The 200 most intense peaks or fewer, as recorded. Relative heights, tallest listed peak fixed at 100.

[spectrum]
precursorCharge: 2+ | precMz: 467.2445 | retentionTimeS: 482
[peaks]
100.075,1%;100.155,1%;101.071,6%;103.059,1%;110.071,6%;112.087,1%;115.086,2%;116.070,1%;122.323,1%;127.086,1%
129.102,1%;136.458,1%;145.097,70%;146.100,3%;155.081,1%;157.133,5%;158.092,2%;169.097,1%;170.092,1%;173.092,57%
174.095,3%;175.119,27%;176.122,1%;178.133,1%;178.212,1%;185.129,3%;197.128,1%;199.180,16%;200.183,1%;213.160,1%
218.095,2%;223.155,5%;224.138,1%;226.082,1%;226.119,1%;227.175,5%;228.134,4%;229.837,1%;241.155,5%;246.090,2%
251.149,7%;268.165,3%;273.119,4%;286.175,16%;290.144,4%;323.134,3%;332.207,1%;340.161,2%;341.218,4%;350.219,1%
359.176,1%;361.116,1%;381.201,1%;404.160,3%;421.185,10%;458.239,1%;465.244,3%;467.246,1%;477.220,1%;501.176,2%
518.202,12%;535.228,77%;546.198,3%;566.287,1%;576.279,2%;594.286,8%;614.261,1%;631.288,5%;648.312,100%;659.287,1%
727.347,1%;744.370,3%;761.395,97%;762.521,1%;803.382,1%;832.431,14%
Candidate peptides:
- TALLNMDR (confidence 99%)
Mods: none; Chemical formula: C38H68N12O13S; Share of listed intensity explained: 88%; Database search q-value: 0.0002; Observed mass: 932.474 Da; Residues the ladder does not order: none
Peaks accounted for:
ion	m/z
imm R-17	112.087
a2	145.097
a2 M+1	146.100
b2-18	155.081
internal AL-28	157.133
y1-17	158.092
b2	173.092
b2 M+1	174.095
y1	175.119
y1 M+1	176.122
internal AL	185.129
internal LL-28	199.180
internal LL-28 M+1	200.183
internal NM-28	218.095
internal LL	227.175
internal LN	228.134
internal NM	246.090
b3-18	268.165
y2-17	273.119
b3	286.175
y2	290.144
internal LLN	341.218
internal LNM	359.176
internal NMD	361.116
y6(2+)	381.201
y3-17	404.160
y3	421.185
p-18(2+)	458.239
p(2+)	467.246
y4-17	518.202
y4	535.228
y5-17	631.288
y5	648.312
y6-17	744.370
y6	761.395
y7	832.431

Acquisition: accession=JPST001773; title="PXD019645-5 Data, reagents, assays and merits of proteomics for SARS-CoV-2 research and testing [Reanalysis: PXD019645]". Cell lysate digested and fractionated offline (about 48 fractions); fractions analysed by LC-MS/MS on an Orbitrap Fusion Lumos, processed with MaxQuant. Digested with trypsin. Tandem mass spectra were obtained on Orbitrap Fusion Lumos.